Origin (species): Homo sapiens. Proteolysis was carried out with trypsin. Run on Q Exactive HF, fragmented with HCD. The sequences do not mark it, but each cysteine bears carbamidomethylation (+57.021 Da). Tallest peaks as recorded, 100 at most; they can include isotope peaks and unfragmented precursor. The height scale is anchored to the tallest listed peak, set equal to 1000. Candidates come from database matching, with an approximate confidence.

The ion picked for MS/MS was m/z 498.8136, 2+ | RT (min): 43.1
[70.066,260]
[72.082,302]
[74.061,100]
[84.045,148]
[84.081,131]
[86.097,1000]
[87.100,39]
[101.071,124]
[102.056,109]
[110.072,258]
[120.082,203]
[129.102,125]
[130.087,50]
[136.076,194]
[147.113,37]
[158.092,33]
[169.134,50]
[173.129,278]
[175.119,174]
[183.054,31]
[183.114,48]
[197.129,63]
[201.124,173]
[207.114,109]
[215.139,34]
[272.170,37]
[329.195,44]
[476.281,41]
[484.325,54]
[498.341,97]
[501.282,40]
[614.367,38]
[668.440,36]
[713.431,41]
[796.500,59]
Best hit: TVQALVLPR, 0.99
Modifications: none
Formula: C45H81N13O12
Error: -0.1 ppm
Matched intensity: 63%
Backbone bonds with an ion: 5 of 8
Observed mass: 995.613 Da
Residues the ladder does not order: T1-V2, A4-L5, V6-L7
Assignments: 70.066 -> imm(P); 72.082 -> imm(V); 74.061 -> a1; 84.045 -> imm(Q-NH3); 86.097 -> imm(L/I); 87.100 -> imm(L/I) 13C; 101.071 -> imm(Q); 158.092 -> y1-NH3; 173.129 -> a2; 175.119 -> y1; 183.114 -> b2-H2O; 201.124 -> b2; 272.170 -> y2; 484.325 -> y4; 668.440 -> y6; 796.500 -> y7